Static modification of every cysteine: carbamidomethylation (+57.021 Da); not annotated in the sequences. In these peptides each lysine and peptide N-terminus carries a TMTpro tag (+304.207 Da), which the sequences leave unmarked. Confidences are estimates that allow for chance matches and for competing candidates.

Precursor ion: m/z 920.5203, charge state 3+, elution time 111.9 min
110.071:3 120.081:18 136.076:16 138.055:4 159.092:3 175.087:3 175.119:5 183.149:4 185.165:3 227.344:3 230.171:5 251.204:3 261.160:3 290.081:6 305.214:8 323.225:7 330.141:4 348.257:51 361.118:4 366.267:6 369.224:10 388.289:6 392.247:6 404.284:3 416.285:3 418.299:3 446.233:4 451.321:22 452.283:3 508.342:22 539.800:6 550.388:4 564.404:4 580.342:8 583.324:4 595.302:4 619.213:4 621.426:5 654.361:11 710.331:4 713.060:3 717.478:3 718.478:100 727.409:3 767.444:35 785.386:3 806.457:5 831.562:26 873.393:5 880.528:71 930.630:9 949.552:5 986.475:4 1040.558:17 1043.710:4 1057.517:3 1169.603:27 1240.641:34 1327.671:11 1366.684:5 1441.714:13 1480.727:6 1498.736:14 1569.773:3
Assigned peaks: y1 at 451.321; y2 at 508.342; y3 at 621.426; y4 at 718.478; y5 at 831.562; y5++ at 416.285; y6 at 930.630; y7 at 1043.710; b1 at 452.283; b2 at 583.324; b3 at 654.361; b4 at 767.444; b5 at 880.528; b6 at 1040.558; b7 at 1169.603; b8 at 1240.641; b9 at 1327.671; b11 at 1441.714; b12 at 1498.736; b13 at 1569.773; b10-H2O at 1366.684; b12-H2O at 1480.727; internal FL at 261.160; internal CE at 290.081; internal CEA at 361.118; immonium F at 120.081; whole tag at 305.214
Best candidate: FMALICEASGGGAFLVLPLGK
Probability: 99%
Chemical formula: C115[13C]14H209N25[15N]4O32S2 | Theoretical neutral mass: 2758.5411 Da | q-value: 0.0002 | Protein: Coronin-1A (Coro1a, Q91ZN1) | Species: Rattus norvegicus | Stretches of unproven order: none

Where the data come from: This sample is of Rattus norvegicus origin. The sample: material: hippocampus; time: young adult (8 weeks old at start); tmt mix: ethanol gavage and water gavage rats; fraction: 5. The enzyme used for digestion was trypsin. Instrument used: Q Exactive HF.